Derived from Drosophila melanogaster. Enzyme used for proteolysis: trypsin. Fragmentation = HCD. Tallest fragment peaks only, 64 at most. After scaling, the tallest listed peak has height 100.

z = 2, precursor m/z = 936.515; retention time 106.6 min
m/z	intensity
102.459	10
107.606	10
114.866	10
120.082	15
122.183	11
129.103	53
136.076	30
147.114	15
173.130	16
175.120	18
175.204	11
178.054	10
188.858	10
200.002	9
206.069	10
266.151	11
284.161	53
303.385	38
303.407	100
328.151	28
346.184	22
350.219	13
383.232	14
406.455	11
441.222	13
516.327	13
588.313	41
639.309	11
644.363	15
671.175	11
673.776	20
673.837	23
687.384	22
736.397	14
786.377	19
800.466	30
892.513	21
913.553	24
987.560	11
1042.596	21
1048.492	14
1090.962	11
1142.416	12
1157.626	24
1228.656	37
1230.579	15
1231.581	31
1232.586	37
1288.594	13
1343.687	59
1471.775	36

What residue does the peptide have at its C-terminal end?
R = arginine.

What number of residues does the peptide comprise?
17 residues in total.

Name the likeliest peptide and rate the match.
LSTVKDADEILVLENGR
P(correct): 0.99
Could also be: none found

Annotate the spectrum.
a2 (173.130) | y1 (175.120) | b3-18 (284.161) | y3 (346.184) | b4-18 (383.232) | y5 (588.313) | b6 (644.363) | y6 (687.384) | y13^2+ (736.397) | y7 (800.466) | y8 (913.553) | y9 (1042.596) | y10 (1157.626) | y11 (1228.656) | y12 (1343.687) | y13 (1471.775)

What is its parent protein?
Iron-sulfur clusters transporter ABCB7, mitochondrial (ABCB7, Q9W0C5), residues 680 to 696; it is shared, with other genes numbering 2.